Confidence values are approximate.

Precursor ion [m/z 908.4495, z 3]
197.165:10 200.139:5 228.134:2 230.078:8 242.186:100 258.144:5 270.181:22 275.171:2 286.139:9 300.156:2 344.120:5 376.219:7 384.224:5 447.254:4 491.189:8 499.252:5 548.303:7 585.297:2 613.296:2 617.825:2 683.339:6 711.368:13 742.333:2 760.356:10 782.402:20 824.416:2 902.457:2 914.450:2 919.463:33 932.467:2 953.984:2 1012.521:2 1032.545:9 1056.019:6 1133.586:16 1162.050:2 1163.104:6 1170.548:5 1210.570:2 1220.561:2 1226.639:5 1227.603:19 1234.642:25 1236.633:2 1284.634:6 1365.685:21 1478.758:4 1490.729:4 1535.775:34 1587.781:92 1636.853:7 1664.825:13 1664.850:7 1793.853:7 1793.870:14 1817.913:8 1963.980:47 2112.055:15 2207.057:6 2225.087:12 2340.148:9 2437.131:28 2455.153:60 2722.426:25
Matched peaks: int(IN-CO) 200.139 | int(IN) 228.134 | int(ND) 230.078 | a2 242.186 | y2-NH3 258.144 | b2 270.181 | y2 275.171 | int(GLE) 300.156 | int(NDN) 344.120 | y3 376.219 | b3 384.224 | y4 447.254 | int(NDNF) 491.189 | b4 499.252 | y5 548.303 | a5 585.297 | b5 613.296 | y11++ 617.825 | y12++ 683.339 | y6 711.368 | b6 760.356 | y7 782.402 | y15-NH3++ 824.416 | prec-H2O+++ 902.457 | y8 919.463 | y17++ 953.984 | y9 1032.545 | y19++ 1056.019 | y10 1133.586 | y21-NH3++ 1162.050 | y21++ 1170.548 | y11 1234.642 | y12 1365.685 | y13 1478.758 | y14 1535.775 | y15 1664.825 | y16 1793.870 | y18 1963.980 | y20-H2O 2207.057 | y20 2225.087 | y21 2340.148 | y22-NH3 2437.131
First choice: (cam)-VINDNFGLEEGLMTTIHAYTATQK
Probability: 70%
Other candidates: none of these (30%)
Measured neutral mass: 2722.327 Da

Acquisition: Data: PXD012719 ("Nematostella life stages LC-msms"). The origin of the sample is Nematostella vectensis. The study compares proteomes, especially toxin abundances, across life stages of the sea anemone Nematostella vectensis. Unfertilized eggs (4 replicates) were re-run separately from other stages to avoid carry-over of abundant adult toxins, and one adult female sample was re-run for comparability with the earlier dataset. Enzymatic digestion was performed using trypsin. Instrument of acquisition: Q Exactive. The software merged each recognised isotope cluster into one peak at charge 1.